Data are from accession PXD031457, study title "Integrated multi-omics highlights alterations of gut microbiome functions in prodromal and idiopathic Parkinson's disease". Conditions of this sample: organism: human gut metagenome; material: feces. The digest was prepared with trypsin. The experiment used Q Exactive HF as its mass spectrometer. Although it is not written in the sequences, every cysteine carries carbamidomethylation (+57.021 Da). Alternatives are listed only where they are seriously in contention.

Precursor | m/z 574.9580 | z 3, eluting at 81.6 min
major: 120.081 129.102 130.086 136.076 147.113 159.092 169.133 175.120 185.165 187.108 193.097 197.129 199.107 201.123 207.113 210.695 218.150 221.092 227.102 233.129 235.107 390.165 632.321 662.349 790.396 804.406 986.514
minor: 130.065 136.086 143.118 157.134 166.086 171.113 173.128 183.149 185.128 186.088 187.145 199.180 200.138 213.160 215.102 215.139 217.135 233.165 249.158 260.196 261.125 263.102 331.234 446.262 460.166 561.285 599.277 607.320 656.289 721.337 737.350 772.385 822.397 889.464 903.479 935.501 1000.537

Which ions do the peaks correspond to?
129.102: y1-H2O, 130.086: y1-NH3, 136.076: immonium Y, 147.113: y1, 200.138: y2-H2O, 201.123: y2-NH3, 207.113: a2, 218.150: y2, 235.107: b2, 331.234: y3, 390.165: internal-PEY, 446.262: y4, 561.285: y5, 632.321: y6, 737.350: b6, 772.385: y8-H2O, 790.396: y8, 889.464: y9, 986.514: y10

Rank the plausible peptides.
AYIPEYPVGTADDIAK
Probability: 99%